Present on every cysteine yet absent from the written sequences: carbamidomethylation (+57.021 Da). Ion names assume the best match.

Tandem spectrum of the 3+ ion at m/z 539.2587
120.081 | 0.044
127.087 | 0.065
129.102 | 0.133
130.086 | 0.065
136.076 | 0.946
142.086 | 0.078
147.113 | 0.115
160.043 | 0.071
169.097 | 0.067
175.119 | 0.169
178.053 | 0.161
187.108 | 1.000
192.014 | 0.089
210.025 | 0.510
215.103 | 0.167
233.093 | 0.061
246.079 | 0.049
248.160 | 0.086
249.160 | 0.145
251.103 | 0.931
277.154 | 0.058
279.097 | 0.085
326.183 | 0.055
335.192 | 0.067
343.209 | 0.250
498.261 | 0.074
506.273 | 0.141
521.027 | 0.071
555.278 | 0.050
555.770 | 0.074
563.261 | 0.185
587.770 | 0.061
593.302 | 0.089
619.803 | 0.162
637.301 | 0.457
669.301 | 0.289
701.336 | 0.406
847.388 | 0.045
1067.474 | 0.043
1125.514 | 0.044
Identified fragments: 147.113 y1 +K | 248.160 y2 +T | 335.192 y3 +S | 555.278 y5 +GY | 1125.514 y10 | 563.261 y10^2 | 619.803 y11^2 +L | 701.336 y12^2 +Y | 215.103 b2 +DV | 129.102 y1-18 | 130.086 y1-17 | 187.108 a2 | 233.093 YS-18 internal | 249.160 YL-28 internal | 251.103 YS internal | 277.154 YL internal | 136.076 immonium Y
Assignment: DVYLSPRDDGYSTK
Conf.: 99%
Also possible: n/a
Molecular formula: C70H106N18O26
Precursor error: +1.1 ppm

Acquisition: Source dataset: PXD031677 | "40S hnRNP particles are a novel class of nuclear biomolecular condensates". organism=Homo sapiens. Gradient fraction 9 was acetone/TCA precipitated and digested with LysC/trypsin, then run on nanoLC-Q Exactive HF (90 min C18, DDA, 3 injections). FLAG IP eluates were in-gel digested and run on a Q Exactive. The protease used was trypsin.